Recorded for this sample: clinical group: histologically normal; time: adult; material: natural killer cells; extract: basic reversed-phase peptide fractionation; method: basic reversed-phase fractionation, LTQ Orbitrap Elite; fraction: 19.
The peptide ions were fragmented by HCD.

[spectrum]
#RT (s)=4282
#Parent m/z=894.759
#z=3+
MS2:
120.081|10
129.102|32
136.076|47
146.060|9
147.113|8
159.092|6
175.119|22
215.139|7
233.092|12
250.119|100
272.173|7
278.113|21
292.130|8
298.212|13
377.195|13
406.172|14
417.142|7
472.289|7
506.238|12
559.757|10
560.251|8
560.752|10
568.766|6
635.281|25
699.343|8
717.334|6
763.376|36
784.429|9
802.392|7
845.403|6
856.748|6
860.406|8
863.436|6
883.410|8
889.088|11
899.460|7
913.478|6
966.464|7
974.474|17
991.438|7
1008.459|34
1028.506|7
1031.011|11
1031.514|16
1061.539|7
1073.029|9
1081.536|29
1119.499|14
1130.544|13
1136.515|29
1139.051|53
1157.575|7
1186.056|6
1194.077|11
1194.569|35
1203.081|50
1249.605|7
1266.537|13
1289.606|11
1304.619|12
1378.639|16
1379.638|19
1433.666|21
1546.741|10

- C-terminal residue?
  Arginine, symbol R.

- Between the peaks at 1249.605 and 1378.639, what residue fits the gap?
  Observed difference: 129.034. Matching residue: glutamate (E). Residue mass: 129.043.

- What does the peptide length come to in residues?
  22 residues long.

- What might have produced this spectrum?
  - NYQDTIGRLQDEIQNMKEEMAR (0.99)

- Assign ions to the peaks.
  immonium Y 136.076
y1 175.119
internal-TI 215.139
a2 250.119
b2 278.113
internal-YQ 292.130
y3 377.195
b3 406.172
y4 506.238
y9-18^2 559.757
y9-17^2 560.251
y9-17^2 isotope 560.752
y9^2 568.766
y5 635.281
b12^2 717.334
y6 763.376
y20^3 802.392
y21^3 856.748
p-17^3 889.088
y16^2 974.474
y8-17 991.438
y8 1008.459
y17^2 1031.011
y17^2 isotope 1031.514
b9 1061.539
y18-17^2 1073.029
y18^2 1081.536
y9-17 1119.499
y19-17^2 1130.544
y9 1136.515
y19^2 1139.051
y20-18^2 1194.077
y20-17^2 1194.569
y20^2 1203.081
y10 1249.605
b11 1304.619
y11 1378.639
y11 isotope 1379.638
b12 1433.666
b13 1546.741